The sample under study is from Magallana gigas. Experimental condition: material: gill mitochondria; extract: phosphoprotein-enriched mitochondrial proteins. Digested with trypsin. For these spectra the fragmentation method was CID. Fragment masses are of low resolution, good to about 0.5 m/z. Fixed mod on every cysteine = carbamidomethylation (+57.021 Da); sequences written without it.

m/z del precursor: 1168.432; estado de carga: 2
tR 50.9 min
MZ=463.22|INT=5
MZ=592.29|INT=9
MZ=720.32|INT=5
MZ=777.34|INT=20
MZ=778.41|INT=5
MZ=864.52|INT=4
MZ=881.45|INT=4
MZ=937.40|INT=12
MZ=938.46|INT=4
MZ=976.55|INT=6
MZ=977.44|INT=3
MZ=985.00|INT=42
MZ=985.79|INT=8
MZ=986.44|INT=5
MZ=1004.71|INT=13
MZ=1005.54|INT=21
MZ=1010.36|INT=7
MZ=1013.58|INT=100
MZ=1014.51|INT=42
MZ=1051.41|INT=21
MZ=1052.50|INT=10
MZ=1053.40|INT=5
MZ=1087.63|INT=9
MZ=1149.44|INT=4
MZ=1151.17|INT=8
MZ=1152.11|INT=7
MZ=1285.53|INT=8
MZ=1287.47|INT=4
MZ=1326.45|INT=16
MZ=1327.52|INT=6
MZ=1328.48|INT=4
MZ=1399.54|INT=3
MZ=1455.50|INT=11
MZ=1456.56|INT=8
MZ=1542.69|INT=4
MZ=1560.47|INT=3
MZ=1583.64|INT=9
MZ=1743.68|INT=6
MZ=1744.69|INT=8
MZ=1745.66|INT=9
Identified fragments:
463.22 y3
592.29 y4
720.32 y5
777.34 y6
937.40 y7
1051.41 y8
1326.45 y10
1455.50 y11
1583.64 y12
1743.68 y13
985.00 y15²⁺
1013.58 y16²⁺
881.45 b7
1010.36 b8
1285.53 b10
1399.54 b11
1744.69 b14
1149.44 y9-NH3
778.41 y6 isotope
938.46 y7 isotope
1052.50 y8 isotope
1327.52 y10 isotope
1456.56 y11 isotope
1745.66 b14 isotope
First choice: YFGPQCQECDNCGQEQCR
Confidence: 0.99
Mods: only the fixed ones | Calculated monoisotopic mass: 2334.8511 Da | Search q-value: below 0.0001 | Measured neutral mass: 2334.849 Da